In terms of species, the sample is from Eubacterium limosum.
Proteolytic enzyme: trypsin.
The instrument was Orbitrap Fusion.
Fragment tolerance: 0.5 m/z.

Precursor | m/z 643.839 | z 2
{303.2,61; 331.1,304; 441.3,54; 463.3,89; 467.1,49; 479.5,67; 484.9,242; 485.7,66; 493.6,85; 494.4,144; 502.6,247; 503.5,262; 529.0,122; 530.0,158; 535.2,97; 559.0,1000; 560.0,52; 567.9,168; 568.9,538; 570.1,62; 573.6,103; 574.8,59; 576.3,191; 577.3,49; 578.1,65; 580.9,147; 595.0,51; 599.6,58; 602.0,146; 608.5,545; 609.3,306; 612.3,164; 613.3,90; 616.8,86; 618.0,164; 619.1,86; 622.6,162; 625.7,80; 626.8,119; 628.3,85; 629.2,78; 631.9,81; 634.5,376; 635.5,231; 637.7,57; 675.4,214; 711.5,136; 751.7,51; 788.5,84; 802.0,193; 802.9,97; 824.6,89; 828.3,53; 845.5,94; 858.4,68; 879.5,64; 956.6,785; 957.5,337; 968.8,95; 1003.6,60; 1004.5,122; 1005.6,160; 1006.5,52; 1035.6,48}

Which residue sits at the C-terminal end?
Arginine (R).

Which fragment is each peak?
331.1: b3; 463.3: y4; 559.0: y10(2+); 576.3: y5; 577.3: y5+i; 612.3: b6; 634.5: p-H2O(2+); 675.4: y6; 711.5: b7; 788.5: y7; 824.6: b8; 956.6: y9; 957.5: y9+i

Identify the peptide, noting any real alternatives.
VAC(cam)PALVLC(cam)GAR (prob. 99%)

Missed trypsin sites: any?
No site was missed.